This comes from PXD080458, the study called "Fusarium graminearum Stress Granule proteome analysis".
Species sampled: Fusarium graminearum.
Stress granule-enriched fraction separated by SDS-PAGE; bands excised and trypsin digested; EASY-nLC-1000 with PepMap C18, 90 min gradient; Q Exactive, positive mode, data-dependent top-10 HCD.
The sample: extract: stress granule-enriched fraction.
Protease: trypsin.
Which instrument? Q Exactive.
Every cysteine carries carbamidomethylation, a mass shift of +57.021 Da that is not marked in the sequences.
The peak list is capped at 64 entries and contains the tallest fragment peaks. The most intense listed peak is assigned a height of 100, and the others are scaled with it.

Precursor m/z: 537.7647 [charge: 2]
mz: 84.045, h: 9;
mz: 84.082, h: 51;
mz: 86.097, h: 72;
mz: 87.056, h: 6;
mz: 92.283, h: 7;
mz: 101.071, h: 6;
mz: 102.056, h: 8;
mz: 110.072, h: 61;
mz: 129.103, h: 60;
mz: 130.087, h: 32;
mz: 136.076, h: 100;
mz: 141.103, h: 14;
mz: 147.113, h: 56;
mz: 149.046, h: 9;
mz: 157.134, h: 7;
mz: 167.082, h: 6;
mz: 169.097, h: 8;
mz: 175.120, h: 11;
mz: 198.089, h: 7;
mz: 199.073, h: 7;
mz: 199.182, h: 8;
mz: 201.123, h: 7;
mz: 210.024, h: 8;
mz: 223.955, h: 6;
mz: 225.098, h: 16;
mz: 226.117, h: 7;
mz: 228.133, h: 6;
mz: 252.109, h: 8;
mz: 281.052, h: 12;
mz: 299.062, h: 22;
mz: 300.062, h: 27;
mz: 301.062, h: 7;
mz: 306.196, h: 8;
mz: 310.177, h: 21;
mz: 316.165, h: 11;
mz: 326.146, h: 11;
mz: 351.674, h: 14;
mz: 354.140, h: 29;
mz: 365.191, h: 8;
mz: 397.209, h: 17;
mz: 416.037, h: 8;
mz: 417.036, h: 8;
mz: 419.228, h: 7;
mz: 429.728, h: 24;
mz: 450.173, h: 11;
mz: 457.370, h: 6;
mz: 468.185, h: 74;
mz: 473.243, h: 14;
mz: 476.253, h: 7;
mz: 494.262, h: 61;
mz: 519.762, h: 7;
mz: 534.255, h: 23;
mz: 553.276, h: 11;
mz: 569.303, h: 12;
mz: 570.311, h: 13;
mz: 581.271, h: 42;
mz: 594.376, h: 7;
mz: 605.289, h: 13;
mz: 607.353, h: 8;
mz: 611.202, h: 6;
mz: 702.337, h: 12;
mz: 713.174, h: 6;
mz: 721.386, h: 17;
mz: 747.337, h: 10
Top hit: [Acetyl]-SSHNIPSYK
Chance of being right: 99%
Other possibilities: nothing close
PTMs: acetylation on the N-terminus
Matched intensity: 70%
Organism: Gibberella zeae
Observed mass: 1073.515 Da
Peak annotations: [(84.082, "Imm-K-NH3"), (86.097, "Imm-L/I"), (87.056, "Imm-N"), (102.056, "a1"), (110.072, "Imm-H"), (129.103, "y1-H2O"), (130.087, "y1-NH3"), (136.076, "Imm-Y"), (147.113, "y1"), (199.073, "b2-H2O"), (225.098, "int(SH)"), (228.133, "int(NI)"), (252.109, "int(HN)"), (310.177, "y2"), (326.146, "a3"), (354.140, "b3"), (365.191, "int(HNI)"), (397.209, "y3"), (429.728, "y7^2"), (450.173, "b4-H2O"), (468.185, "b4"), (473.243, "y8^2"), (476.253, "y4-H2O"), (494.262, "y4"), (553.276, "a5"), (581.271, "b5"), (721.386, "y6"), (747.337, "b7-H2O")]